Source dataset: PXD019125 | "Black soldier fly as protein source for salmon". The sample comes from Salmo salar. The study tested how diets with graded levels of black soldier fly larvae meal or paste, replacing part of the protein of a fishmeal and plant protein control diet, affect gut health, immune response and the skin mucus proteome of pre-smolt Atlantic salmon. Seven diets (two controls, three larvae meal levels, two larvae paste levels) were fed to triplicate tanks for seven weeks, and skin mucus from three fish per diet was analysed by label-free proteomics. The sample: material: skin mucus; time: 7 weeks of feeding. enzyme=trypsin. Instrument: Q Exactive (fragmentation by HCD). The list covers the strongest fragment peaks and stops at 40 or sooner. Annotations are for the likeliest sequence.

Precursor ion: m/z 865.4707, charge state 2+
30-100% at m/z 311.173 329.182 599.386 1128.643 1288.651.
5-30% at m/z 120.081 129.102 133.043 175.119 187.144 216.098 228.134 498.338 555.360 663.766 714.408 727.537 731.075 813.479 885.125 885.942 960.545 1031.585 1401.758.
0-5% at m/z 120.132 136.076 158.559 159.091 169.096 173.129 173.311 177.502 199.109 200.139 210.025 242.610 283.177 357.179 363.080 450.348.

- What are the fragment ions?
  y10 at 1128.643 | y5 at 599.386 | b3 at 329.182 | b3-H2O at 311.173 | y11 at 1288.651 | b2 at 228.134 | y8 at 960.545 | y7 at 813.479 | y6 at 714.408 | y1 at 175.119 | y4 at 498.338 | NT internal at 216.098 | immonium C(cam) at 133.043 | y9 at 1031.585 | y12 at 1401.758 | immonium F at 120.081 | a2 at 200.139 | PA internal at 169.096 | TP internal at 199.109

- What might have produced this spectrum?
  INTLC(cam)PAFVDTPLLR (99%)

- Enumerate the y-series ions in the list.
  y1, y4, y5, y6, y7, y8, y9, y10, y11 and y12.

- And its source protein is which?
  15-hydroxyprostaglandin dehydrogenase [NAD(+)] (PGDH, B9EPG3), residues 178 to 192.

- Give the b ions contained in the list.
  b2 and b3.